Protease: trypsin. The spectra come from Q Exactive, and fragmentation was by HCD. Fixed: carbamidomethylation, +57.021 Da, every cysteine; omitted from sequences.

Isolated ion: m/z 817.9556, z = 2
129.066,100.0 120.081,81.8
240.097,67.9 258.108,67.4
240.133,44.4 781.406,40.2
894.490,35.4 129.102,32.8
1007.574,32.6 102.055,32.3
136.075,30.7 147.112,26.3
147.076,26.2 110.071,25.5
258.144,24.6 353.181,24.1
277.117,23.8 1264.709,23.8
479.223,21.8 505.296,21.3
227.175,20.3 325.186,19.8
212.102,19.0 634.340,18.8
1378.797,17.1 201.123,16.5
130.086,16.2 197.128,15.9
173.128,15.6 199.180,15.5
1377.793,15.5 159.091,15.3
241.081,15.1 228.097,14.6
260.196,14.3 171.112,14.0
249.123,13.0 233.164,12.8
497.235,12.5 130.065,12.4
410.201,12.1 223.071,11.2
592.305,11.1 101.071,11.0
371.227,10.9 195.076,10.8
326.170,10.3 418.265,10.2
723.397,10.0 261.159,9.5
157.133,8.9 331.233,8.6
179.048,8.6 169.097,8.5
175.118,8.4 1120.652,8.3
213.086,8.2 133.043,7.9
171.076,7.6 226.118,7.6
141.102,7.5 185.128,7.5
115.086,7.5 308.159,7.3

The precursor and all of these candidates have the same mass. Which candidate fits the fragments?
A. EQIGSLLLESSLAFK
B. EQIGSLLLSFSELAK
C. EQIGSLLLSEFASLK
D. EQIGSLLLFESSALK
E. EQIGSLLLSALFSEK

(D)
Compare the matched b and y ions: 8 for A, 9 for B, 10 for C, 13 for D and 8 for E.

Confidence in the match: almost certain
Fragment annotation:
m/z 120.081: immonium F
m/z 240.097: b2-H2O
m/z 258.108: b2
m/z 240.133: internal IGS-H2O
m/z 781.406: y7
m/z 894.490: y8
m/z 129.102: y1-H2O
m/z 1007.574: y9
m/z 102.055: a1
m/z 147.112: y1
m/z 258.144: internal IGS
m/z 353.181: b3-H2O
m/z 277.117: internal FE
m/z 1264.709: y12
m/z 505.296: y5
m/z 227.175: internal LL
m/z 634.340: y6
m/z 1378.797: y13 13C
m/z 201.123: internal SL
m/z 130.086: y1-NH3
m/z 173.128: internal SL-CO
m/z 199.180: internal LL-CO
m/z 1377.793: y13
m/z 241.081: b2-NH3
m/z 260.196: y2
m/z 171.112: internal IG
m/z 249.123: internal FE-CO
m/z 233.164: internal LF-CO
m/z 497.235: b5-H2O
m/z 410.201: b4-H2O
m/z 101.071: immonium Q
m/z 371.227: internal IGSL
m/z 418.265: y4
m/z 723.397: b7-H2O
m/z 261.159: internal LF
m/z 157.133: internal AL-CO
m/z 331.233: y3
m/z 1120.652: y10
m/z 185.128: internal AL